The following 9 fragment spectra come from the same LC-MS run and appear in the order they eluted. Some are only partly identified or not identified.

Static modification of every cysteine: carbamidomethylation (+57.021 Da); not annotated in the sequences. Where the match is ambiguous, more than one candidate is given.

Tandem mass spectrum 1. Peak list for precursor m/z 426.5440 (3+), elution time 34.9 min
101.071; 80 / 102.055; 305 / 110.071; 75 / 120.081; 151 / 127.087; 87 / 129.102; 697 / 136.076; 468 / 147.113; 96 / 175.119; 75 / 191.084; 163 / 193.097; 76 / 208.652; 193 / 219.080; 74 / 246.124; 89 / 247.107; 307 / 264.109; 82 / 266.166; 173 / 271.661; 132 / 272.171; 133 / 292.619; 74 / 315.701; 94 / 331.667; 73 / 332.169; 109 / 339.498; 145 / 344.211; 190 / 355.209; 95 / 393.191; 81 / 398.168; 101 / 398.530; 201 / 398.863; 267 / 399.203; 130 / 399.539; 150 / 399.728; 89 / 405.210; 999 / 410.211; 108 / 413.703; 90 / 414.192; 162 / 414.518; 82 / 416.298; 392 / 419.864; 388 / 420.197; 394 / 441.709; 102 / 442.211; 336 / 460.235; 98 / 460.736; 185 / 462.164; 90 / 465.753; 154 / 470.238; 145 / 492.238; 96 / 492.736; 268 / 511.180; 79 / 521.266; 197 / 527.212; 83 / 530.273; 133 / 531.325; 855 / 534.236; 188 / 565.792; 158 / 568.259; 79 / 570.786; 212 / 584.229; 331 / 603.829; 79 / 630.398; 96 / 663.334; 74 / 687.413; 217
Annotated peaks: 147.11: y1+, 416.30: y3+, 208.65: y3++, 531.33: y4+, 266.17: y4++, 630.40: y5+, 315.70: y5++, 687.41: y6+, 344.21: y6++, 465.75: y8++, 530.27: y9++, 565.79: y10++, 219.08: b2+, 462.16: b4+, 129.10: y1-H2O+, 399.73: y7-H2O++, 521.27: y9-H2O++, 398.17: b4-CH4SO+, 527.21: b5-CH4SO+, 584.23: b6-CH4SO+, 191.08: a2+, 405.21: precursor-CH4SO+++, 102.06: imm E
First choice: M[+15.9949]AENEGVDIRK
Reliability: high
Next best: n/a
Chemical formula: C51H88N16O20S | Theoretical neutral mass: 1276.6082 Da | Error: +1.6 ppm | Order not fixed by the main ion series: I9-R10

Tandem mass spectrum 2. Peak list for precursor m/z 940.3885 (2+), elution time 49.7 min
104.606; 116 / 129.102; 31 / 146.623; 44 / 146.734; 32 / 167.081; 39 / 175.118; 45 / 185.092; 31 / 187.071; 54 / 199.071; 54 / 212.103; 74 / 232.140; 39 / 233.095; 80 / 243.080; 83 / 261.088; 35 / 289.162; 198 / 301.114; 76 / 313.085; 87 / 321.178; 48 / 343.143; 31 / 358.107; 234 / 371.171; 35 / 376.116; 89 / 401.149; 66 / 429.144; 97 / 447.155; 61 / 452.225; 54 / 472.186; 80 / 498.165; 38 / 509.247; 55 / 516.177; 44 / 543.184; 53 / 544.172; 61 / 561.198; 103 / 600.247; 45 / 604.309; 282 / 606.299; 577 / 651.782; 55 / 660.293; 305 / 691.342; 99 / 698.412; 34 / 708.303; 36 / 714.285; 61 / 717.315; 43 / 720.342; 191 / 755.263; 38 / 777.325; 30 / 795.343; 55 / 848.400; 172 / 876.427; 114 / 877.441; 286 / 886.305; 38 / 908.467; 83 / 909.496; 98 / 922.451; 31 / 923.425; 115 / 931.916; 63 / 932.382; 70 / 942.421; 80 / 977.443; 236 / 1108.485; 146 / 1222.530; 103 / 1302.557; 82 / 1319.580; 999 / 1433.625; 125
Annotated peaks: 175.12: y1+, 232.14: y2+, 289.16: y3+, 452.23: y4+, 509.25: y5+, 606.30: y6+, 720.34: y7+, 848.40: y8+, 977.44: y9+, 1108.49: y10+, 1222.53: y11+, 1319.58: y12+, 660.29: y12++, 1433.63: y13+, 717.32: y13++, 261.09: b2+, 376.12: b3+, 447.16: b4+, 561.20: b5+, 1302.56: y12-NH3+, 651.78: y12-NH3++, 708.30: y13-H2O++, 243.08: b2-H2O+, 358.11: b3-H2O+, 429.14: b4-H2O+, 543.18: b5-H2O+, 544.17: b5-NH3+, 755.26: b7-NH3+, 886.31: b8-NH3+, 233.10: a2+, 187.07: int DA, 212.10: int NP, 301.11: int DAN, 343.14: int PNM, 472.19: int PNME, 600.25: int PNMEQ, 714.29: int PNMEQN
First choice: EMDANPNMEQNPGYGGR
Reliability: high
Next best: n/a
Chemical formula: C75H114N24O29S2 | Theoretical neutral mass: 1878.7625 Da | Error: -0.0 ppm | Order not fixed by the main ion series: E1-M2

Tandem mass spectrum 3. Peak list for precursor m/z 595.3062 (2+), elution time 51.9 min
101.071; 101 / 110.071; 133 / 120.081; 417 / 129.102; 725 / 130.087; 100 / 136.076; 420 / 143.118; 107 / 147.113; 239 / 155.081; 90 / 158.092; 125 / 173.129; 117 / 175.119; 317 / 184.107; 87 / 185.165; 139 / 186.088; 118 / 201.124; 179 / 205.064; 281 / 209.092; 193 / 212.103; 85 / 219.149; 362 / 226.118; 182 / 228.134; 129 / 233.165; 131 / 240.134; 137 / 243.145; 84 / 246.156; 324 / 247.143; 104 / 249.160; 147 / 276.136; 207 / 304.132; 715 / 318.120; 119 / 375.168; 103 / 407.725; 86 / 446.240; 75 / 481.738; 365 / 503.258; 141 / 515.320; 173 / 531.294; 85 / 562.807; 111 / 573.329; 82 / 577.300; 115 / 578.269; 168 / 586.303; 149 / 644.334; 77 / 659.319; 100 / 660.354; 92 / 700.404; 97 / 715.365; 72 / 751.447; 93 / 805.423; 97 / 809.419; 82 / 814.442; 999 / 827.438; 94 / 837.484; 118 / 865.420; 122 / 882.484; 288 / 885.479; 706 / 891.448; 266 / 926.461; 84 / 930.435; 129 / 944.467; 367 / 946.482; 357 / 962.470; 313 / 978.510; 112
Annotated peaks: 175.12: y1+, 246.16: y2+, 531.29: y5+, 865.42: y8+, 962.47: y9+, 481.74: y9++, 228.13: b2+, 659.32: b6+, 158.09: y1-NH3+, 944.47: y9-H2O+, 586.30: precursor-H2O++, 136.08: imm Y
First choice: INPGNYVDAAR
Reliability: medium
Next best: M[+15.9949]GVAPTISGPSR selected as M+1 (very low)

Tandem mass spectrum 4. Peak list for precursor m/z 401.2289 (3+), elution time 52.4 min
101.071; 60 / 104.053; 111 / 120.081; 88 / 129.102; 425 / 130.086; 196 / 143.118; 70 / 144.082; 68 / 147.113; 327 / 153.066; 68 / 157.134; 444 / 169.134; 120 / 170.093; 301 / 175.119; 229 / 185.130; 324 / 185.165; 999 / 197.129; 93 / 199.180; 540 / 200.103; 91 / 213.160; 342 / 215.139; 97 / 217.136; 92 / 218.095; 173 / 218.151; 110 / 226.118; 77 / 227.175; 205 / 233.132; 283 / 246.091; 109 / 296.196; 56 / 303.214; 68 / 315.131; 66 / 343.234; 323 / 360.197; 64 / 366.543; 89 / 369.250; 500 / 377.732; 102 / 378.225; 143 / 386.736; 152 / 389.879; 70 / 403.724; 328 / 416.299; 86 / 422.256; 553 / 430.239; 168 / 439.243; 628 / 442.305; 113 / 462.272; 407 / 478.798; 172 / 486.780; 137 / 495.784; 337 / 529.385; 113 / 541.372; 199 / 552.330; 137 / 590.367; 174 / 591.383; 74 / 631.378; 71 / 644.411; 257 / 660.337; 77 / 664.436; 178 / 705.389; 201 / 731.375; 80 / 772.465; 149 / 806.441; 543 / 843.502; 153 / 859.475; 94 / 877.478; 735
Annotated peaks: 175.12: y1+, 303.21: y2+, 416.30: y3+, 529.39: y4+, 644.41: y5+, 772.47: y6+, 386.74: y6++, 843.50: y7+, 422.26: y7++, 478.80: y8++, 246.09: b2+, 377.73: y6-H2O++, 378.23: y6-NH3++, 218.10: a2+, 101.07: imm Q, 104.05: imm M
First choice: NMIAQDIIKR
Reliability: high
Next best: n/a
Chemical formula: C51H92N16O15S | Theoretical neutral mass: 1200.6649 Da | Error: -0.0 ppm | Order not fixed by the main ion series: N1-M2
Looks chimeric with: VLIATDKPFAK, charge 3, m/z 401.58; its peaks: 147.11: y1+, 213.16: b2+, 218.15: y2+, 462.27: y4+, 590.37: y5+, 705.39: y6+, 806.44: y7+, 877.48: y8+

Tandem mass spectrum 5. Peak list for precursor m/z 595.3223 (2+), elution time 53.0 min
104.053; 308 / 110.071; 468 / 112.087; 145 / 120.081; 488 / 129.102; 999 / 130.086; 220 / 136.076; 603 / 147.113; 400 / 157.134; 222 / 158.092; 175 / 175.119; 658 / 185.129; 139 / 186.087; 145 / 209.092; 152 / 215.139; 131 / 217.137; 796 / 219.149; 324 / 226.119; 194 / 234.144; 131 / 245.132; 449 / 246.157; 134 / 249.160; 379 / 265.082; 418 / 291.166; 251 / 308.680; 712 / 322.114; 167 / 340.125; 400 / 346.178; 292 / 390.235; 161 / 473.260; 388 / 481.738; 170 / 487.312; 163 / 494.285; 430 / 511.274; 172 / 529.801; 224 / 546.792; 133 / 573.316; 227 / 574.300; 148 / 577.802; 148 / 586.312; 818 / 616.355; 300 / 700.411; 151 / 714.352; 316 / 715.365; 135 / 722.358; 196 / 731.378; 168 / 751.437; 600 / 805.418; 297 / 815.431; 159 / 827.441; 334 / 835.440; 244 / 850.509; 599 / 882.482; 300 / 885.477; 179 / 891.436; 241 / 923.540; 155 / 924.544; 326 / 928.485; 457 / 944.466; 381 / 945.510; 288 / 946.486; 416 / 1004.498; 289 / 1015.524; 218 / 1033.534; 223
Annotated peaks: 175.12: y1+, 487.31: y4+, 616.36: y5+, 308.68: y5++, 731.38: y6+, 945.51: y8+, 473.26: y8++, 529.80: y9++, 245.13: b2+, 346.18: b3+, 1015.52: b9+, 158.09: y1-NH3+, 714.35: y6-NH3+, 827.44: y7-NH3+, 928.49: y8-NH3+, 217.14: a2+, 586.31: precursor-H2O++, 104.05: imm M, 112.09: imm R-NH3
First choice: MLTLDEVGRR
Reliability: high
Next best: n/a
Chemical formula: C49H88N16O16S | Theoretical neutral mass: 1188.6285 Da | Error: +1.3 ppm | Order not fixed by the main ion series: V7-R9

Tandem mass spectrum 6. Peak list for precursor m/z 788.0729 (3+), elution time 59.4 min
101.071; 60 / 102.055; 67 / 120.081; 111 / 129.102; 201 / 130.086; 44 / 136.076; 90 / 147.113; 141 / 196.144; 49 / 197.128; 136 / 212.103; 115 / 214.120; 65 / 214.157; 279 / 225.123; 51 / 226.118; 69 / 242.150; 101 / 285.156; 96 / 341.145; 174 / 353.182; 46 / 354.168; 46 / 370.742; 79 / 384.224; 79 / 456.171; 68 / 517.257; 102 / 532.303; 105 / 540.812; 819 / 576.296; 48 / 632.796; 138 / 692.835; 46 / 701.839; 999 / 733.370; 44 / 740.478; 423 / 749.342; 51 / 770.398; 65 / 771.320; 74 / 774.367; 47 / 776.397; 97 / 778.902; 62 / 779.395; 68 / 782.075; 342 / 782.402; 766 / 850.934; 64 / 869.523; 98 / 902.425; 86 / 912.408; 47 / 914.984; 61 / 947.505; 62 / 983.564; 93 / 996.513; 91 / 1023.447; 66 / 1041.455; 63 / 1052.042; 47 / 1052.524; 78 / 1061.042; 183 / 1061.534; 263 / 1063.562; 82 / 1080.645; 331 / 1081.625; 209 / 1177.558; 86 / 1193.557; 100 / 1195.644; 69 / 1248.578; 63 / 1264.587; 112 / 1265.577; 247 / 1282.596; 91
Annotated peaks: 147.11: y1+, 740.48: y6+, 370.74: y6++, 869.52: y7+, 983.56: y8+, 540.81: y9++, 1195.64: y10+, 850.93: y14++, 914.98: y15++, 996.51: y16++, 1061.04: y17++, 242.15: b2+, 1282.60: b10+, 129.10: y1-H2O+, 130.09: y1-NH3+, 532.30: y9-NH3++, 1052.52: y17-NH3++, 225.12: b2-NH3+, 353.18: b3-H2O+, 354.17: b3-NH3+, 774.37: b6-NH3+, 902.43: b7-NH3+, 1264.59: b10-H2O+, 1265.58: b10-NH3+, 632.80: b10-H2O++, 101.07: a1+, 214.16: a2+, 782.08: precursor-H2O+++, 782.40: precursor-NH3+++, 212.10: int PN, 341.15: int PNE, 456.17: int DPNE, 102.06: imm E, 120.08: imm F, 136.08: imm Y, 1061.53: y17++ isotope
First choice: QIEYKEQFTDPNEPIRLNK
Reliability: high
Next best: n/a
Chemical formula: C105H164N28O34 | Theoretical neutral mass: 2361.1965 Da | Error: +0.2 ppm | Order not fixed by the main ion series: Q1-I2, E6-T9, P14-N18

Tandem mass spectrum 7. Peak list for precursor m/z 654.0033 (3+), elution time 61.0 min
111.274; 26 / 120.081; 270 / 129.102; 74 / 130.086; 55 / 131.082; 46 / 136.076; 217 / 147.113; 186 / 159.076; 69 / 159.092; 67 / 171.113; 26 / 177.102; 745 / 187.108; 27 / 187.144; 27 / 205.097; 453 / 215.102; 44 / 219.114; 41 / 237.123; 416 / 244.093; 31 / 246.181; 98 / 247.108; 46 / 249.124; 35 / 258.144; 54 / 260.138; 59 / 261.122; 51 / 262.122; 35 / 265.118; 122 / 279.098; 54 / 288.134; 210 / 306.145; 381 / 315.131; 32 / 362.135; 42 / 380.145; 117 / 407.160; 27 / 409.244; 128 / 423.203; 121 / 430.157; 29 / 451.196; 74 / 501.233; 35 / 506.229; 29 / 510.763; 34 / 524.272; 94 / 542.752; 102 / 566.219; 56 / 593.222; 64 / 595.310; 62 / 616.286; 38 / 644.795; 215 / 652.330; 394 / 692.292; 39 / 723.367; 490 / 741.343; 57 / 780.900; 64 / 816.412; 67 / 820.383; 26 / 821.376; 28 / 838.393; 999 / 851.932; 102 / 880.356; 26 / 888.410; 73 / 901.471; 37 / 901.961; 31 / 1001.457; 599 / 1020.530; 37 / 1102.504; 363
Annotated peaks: 147.11: y1+, 780.90: y14++, 816.41: y15++, 851.93: y16++, 901.47: y17++, 159.08: b2+, 258.14: b3+, 129.10: y1-H2O+, 130.09: y1-NH3+, 131.08: a2+, 120.08: imm F
First choice: SAVAAAMNHFGVTEADLKK
Reliability: fairly high
Next best: n/a
Chemical formula: C85H138N24O27S | Theoretical neutral mass: 1958.9884 Da | Error: -0.2 ppm | Order not fixed by the main ion series: S1-A2, A6-K18
Looks chimeric with: GFTYDAGADYVK, charge 2, m/z 653.80; its peaks: 205.10: b2+, 246.18: y2+, 306.15: b3+, 409.24: y3+, 524.27: y4+, 595.31: y5+, 652.33: y6+, 723.37: y7+, 838.39: y8+, 1001.46: y9+, 1102.50: y10+

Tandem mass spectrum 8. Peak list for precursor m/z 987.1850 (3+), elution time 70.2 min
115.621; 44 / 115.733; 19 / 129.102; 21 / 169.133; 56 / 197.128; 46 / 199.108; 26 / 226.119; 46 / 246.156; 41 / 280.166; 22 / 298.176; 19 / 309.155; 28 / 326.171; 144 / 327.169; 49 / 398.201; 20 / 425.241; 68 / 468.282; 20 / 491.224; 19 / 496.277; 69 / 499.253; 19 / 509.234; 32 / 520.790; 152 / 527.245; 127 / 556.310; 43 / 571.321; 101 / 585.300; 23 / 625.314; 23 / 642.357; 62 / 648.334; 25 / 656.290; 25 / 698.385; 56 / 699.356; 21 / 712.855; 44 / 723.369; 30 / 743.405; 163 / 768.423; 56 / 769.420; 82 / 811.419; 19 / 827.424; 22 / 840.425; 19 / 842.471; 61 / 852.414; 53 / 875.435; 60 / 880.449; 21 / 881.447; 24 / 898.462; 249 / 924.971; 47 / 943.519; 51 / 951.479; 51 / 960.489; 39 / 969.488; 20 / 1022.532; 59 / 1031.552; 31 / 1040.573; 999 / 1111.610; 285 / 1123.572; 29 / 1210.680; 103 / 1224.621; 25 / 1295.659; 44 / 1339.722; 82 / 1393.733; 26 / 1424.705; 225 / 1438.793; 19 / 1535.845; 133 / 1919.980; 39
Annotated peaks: 246.16: y2+, 571.32: y5+, 642.36: y6+, 743.41: y7+, 842.47: y8+, 943.52: y9+, 1040.57: y10+, 520.79: y10++, 1111.61: y11+, 556.31: y11++, 1210.68: y12+, 1339.72: y13+, 1438.79: y14+, 1535.85: y15+, 768.42: y15++, 1031.55: y20++, 585.30: b5+, 698.39: b6+, 769.42: b7+, 898.46: b8+, 1123.57: b10+, 1224.62: b11+, 1295.66: b12+, 648.33: b12++, 1424.71: b13+, 712.86: b13++, 875.44: b16++, 924.97: b17++, 1919.98: b18+, 960.49: b18++, 1022.53: y20-H2O++, 880.45: b8-H2O+, 951.48: b18-H2O++, 169.13: int PV-CO, 197.13: int PV, 199.11: int PT, 226.12: int PQ, 280.17: int PTV-H2O, 298.18: int PTV, 309.16: int PQT-H2O, 326.17: int EPV, 327.17: int PQT, 398.20: int PQTA, 425.24: int PVEV, 496.28: int PVEVA, 499.25: int QQEL, 527.25: int PQTAE
First choice: AKQQELAEPQTAEPVEVAPTVTAPVEAR
Reliability: high
Next best: n/a
Chemical formula: C128H211N35O45 | Theoretical neutral mass: 2958.5298 Da | Error: +1.1 ppm | Order not fixed by the main ion series: A1-E5, P9-Q10, P24-E26, A27-R28

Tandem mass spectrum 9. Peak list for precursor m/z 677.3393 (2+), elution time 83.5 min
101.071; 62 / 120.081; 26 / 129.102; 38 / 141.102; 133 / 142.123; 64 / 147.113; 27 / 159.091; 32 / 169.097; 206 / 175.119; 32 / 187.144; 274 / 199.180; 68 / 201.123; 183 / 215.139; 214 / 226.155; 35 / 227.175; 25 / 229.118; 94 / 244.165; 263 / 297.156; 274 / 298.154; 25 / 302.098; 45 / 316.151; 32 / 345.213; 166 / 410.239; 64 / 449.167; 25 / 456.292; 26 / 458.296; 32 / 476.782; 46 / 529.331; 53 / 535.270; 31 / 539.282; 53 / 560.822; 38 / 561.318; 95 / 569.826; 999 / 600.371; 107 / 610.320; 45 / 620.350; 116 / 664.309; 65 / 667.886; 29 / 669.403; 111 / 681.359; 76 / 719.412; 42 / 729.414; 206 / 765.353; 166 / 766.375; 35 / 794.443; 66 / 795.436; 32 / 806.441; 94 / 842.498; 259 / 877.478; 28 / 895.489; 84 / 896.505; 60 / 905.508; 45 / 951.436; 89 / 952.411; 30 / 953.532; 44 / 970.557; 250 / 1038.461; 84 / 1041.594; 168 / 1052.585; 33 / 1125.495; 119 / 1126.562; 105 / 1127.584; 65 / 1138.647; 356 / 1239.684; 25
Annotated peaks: 147.11: y1+, 719.41: y7+, 806.44: y8+, 905.51: y9+, 1052.59: y10+, 302.10: b3+, 449.17: b4+, 129.10: y1-H2O+, 120.08: imm F
First choice: DGEFVSPAFVASK
Reliability: fairly high
Next best: n/a
Chemical formula: C62H92N14O20 | Theoretical neutral mass: 1352.6612 Da | Error: +2.1 ppm | Order not fixed by the main ion series: D1-E3, P7-S12
Looks chimeric with: ITPAQLEAAITPK, charge 2, m/z 676.89; its peaks: 215.14: b2+, 244.17: y2+, 345.21: y3+, 458.30: y4+, 529.33: y5+, 600.37: y6+, 729.41: y7+, 842.50: y8+, 895.49: b9+, 970.56: y9+, 1041.59: y10+, 1138.65: y11+

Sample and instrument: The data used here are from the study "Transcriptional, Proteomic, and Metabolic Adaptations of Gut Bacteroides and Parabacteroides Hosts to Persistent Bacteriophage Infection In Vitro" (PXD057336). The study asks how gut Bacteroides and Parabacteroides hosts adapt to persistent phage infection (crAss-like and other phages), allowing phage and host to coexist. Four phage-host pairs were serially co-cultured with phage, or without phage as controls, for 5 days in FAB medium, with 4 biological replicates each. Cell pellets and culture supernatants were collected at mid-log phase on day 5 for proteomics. Proteins were subjected to digestion with trypsin. The measurements used Orbitrap Exploris 480 as the mass spectrometer and HCD for fragmentation.